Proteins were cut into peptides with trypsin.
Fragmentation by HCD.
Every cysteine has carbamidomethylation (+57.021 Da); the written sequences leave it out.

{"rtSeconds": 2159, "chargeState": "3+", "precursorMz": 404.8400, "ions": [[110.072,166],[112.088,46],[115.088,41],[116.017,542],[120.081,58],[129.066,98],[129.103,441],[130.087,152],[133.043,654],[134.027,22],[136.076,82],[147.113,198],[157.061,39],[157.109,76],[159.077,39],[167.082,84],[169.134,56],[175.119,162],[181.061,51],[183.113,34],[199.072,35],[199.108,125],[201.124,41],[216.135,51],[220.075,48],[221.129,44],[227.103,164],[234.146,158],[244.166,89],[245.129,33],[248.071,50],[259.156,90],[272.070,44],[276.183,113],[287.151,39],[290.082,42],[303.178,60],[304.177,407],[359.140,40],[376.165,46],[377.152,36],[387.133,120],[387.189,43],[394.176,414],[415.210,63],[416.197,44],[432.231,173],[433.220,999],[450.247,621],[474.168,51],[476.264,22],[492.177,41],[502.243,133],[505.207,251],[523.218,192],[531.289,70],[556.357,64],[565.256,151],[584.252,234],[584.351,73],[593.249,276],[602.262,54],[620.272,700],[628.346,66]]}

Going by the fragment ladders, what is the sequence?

The 3+ precursor ion, m/z 404.8400, has neutral mass 1211.498 Da.

We read the y series from the C-terminus, starting from water plus a proton (19.018):
y1 147.113: +128.095 = K
y2 234.146: +87.033 = S
y3 394.176: +160.030 = C(+57.02)
y4 523.218: +129.042 = E
y5 620.272: +97.054 = P
Intact peptide (MH+) less the final y ion: 592.23 = a gap, not read here

Reading the b ions from the N-terminus, with a proton (1.007) as the start:
b2 304.177: +303.170 = a gap that fits F + R (order open)
b3 433.220: +129.043 = E
b4 593.249: +160.029 = C(+57.02)

Reading, N- to C-terminus: (303.170 Da)ECPECSK (unresolved stretches are given as masses).

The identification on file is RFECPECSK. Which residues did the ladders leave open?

- RF: calculated 303.170, observed 303.170
The whole peptide comes to 1211.506 Da, against 1211.498 measured.

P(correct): 90%
Assigned peaks: 147.113 y1 +K; 234.146 y2 +S; 394.176 y3 +C; 523.218 y4 +E; 620.272 y5 +P; 304.177 b2 +RF; 433.220 b3 +E; 593.249 b4 +C; 129.103 y1-H2O; 130.087 y1-NH3; 216.135 y2-H2O; 376.165 y3-H2O; 377.152 y3-NH3; 505.207 y4-H2O; 602.262 y5-H2O; 287.151 b2-NH3; 415.210 b3-H2O; 416.197 b3-NH3; 276.183 a2; 565.256 a4; 199.108 internal PE-CO; 220.075 internal CS-CO; 227.103 internal PE; 248.071 internal CS; 272.070 internal EC-H2O; 290.082 internal EC; 387.133 internal ECP; 474.168 internal PECS; 112.088 immonium R-NH3; 120.081 immonium F; 133.043 immonium C(cam)